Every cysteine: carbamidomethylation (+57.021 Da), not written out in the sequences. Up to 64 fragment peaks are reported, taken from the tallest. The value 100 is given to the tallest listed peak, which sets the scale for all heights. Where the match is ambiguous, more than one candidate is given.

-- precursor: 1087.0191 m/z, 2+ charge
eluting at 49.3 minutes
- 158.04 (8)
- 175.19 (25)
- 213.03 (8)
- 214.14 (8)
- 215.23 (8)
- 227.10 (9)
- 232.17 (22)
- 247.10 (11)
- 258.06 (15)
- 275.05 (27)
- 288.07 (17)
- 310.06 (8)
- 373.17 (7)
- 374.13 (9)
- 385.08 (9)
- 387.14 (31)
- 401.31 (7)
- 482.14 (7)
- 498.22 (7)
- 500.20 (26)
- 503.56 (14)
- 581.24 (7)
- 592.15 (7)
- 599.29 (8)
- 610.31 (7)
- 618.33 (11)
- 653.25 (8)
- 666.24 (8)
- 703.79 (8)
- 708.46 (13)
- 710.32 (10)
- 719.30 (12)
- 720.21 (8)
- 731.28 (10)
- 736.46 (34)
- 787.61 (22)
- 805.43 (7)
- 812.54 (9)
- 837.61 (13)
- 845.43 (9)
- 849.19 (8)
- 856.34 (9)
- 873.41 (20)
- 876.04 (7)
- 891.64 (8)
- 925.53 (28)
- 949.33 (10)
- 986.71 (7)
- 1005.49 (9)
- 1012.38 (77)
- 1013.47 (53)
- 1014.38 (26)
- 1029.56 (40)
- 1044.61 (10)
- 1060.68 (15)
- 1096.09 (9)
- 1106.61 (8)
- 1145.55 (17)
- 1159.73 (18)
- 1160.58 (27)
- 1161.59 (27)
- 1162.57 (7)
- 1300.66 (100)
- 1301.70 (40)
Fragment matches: 158.04 (y1-NH3); 175.19 (y1); 288.07 (b3); 387.14 (b4); 482.14 (b5-H2O); 500.20 (b5); 581.24 (b6-H2O); 599.29 (b6); 708.46 (a7); 719.30 (y12++ or b7-NH3); 736.46 (b7); 837.61 (y14++); 845.43 (a8); 873.41 (b8); 925.53 (y8); 1029.56 (y18++); 1300.66 (y11); 1301.70 (y11 isotope)
Rank 1: DGDVLVHHPYDSFSTTVQR
Est. probability: 99%
Competing matches: none close
Chemical formula: C95H141N27O32 | Calculated monoisotopic mass: 2172.0236 Da | Precursor mass error: +0.0 ppm | Explained intensity: 41% | Species: Mycolicibacterium smegmatis

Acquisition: The sample was sourced from Mycolicibacterium smegmatis. Conditions of this sample: material: whole cells; medium: Middlebrook 7H9; time: mid-exponential phase (OD600 0.8); genotype: nagA deletion mutant. Protein digestion was performed with trypsin. MS used: Orbitrap Fusion. Fragment m/z values are accurate only to about 0.5.